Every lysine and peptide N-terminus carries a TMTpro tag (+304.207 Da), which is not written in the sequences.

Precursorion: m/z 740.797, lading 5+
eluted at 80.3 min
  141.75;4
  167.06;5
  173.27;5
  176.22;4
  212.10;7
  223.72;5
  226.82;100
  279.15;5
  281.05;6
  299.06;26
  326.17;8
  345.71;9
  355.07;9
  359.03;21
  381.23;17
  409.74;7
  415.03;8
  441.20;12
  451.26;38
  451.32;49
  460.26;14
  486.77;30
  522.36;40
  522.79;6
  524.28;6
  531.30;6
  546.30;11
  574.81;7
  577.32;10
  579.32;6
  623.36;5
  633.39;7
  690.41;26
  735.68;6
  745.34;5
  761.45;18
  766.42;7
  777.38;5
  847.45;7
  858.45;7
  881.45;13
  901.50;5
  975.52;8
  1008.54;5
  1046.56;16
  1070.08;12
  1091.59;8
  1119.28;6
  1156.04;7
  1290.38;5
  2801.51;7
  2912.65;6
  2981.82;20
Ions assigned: {"451.32": "y1", "522.36": "y2", "766.42": "y4", "881.45": "y5", "1091.59": "y7", "546.30": "y7^2+", "577.32": "b4", "690.41": "b5", "761.45": "b6", "633.39": "y3-18", "901.50": "b8-18", "2801.51": "b29-18", "326.17": "internal PLD", "441.20": "internal PLDD"}
ID: AGSGLAGTAASSSAGIPAEVAAHTVVAPLDDEAK, probability 60%; or anything else, probability 40%

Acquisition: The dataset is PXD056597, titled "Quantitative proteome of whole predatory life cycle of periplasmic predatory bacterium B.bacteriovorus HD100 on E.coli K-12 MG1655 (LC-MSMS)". Species of origin: Bdellovibrio bacteriovorus HD100. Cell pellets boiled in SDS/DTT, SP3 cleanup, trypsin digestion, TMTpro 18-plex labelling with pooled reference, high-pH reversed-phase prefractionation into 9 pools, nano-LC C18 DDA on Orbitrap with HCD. Sample conditions: strain: HD100 and K-12 MG1655; material: cell pellet; genotype: wild type; medium: Ca/HEPES buffer. Protease used: trypsin. Spectra were acquired on Orbitrap Fusion Lumos.